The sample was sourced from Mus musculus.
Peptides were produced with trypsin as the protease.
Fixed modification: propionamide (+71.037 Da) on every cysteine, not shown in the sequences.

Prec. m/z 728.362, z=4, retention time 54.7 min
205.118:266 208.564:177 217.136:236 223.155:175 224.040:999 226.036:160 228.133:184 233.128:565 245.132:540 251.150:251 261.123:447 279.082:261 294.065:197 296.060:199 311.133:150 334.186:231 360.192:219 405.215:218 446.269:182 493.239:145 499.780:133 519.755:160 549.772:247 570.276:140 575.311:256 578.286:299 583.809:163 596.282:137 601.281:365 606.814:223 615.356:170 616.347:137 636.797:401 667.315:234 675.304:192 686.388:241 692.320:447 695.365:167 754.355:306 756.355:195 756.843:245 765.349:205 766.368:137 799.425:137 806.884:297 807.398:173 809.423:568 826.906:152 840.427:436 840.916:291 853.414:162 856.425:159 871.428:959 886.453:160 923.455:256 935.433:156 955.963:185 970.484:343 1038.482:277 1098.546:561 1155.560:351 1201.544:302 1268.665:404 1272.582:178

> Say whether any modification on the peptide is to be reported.
No, none.

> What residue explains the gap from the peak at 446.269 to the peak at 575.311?
The gap equals 129.042 and corresponds to glutamate (E), which has a residue mass of 129.043.

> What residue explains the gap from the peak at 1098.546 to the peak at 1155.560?
They sit 57.014 apart, and that matches glycine (G) (residue mass 57.021).

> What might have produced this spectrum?
LNQSQREELGLIEQAYDNPHEALSR (very high, 99%)

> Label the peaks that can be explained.
809.423 is y7; 1098.546 is b9; 692.320 is y12-17(2+); 1268.665 is b11; 636.797 is y11(2+); 601.281 is y10(2+); 1155.560 is b10; 1201.544 is y10; 578.286 is b10(2+); 1038.482 is y9; 923.455 is y8; 575.311 is y5; 549.772 is b9(2+); 756.843 is y13-17(2+); 405.215 is y7(2+); 765.349 is y13(2+); 756.355 is y13-18(2+); 228.133 is b2; 446.269 is y4; 1272.582 is y11; 519.755 is y9(2+); 856.425 is b7; 493.239 is b8(2+)

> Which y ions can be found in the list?
y4, y5, y7, y8, y9, y10, y11 and y13.

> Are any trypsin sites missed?
No cut occurred after R6, so the count is 1.

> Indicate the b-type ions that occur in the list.
b2, b7, b8, b9, b10 and b11.